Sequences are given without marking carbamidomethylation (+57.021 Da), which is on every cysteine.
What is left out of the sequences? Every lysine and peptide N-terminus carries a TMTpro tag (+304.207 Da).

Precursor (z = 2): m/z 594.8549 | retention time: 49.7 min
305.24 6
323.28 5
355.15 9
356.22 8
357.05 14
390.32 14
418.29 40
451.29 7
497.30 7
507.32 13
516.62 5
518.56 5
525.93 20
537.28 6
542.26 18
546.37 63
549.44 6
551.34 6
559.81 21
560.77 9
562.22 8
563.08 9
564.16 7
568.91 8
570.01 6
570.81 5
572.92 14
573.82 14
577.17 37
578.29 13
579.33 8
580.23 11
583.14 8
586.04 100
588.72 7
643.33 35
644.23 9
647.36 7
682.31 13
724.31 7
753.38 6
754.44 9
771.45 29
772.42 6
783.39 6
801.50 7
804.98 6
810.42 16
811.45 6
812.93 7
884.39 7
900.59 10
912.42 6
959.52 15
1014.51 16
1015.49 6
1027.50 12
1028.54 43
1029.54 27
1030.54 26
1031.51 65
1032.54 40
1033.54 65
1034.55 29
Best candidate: IQPGTVNR
Estimated confidence: firm, 98%
Lower-ranked matches: none close
Calculated monoisotopic mass: 1187.6947 Da
Share of listed intensity explained: 32%
Bonds covered: 5 of 7
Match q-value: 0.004
Precursor neutral mass: 1187.695 Da
Order not shown by the fragments: P3-T5
Identified fragments: 390.32: a(1); 418.29: b(1); 546.37: b(2) or y(5); 586.04: prec-H2O²⁺; 643.33: y(6); 644.23: y(6) isotope; 753.38: y(7)-H2O; 771.45: y(7); 772.42: y(7) isotope; 783.39: b(5)-H2O; 801.50: b(5); 900.59: b(6); 1014.51: b(7); 1015.49: b(7) isotope

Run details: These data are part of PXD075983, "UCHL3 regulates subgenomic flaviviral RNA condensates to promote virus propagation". The analysed material came from Homo sapiens. Recorded for this sample: strain: HEK293; material: streptavidin pulldown of cell lysate; extract: biotinylated proteins (BASU proximity labelling, streptavidin enrichment); mixed conditions: ZIKV sfRNA-BoxB or control RNA motif, Zika virus or mock infection. Cleavage enzyme: trypsin. Instrument: Q Exactive HF (fragmentation by CID). MS2 resolution: low (0.5 m/z tolerance).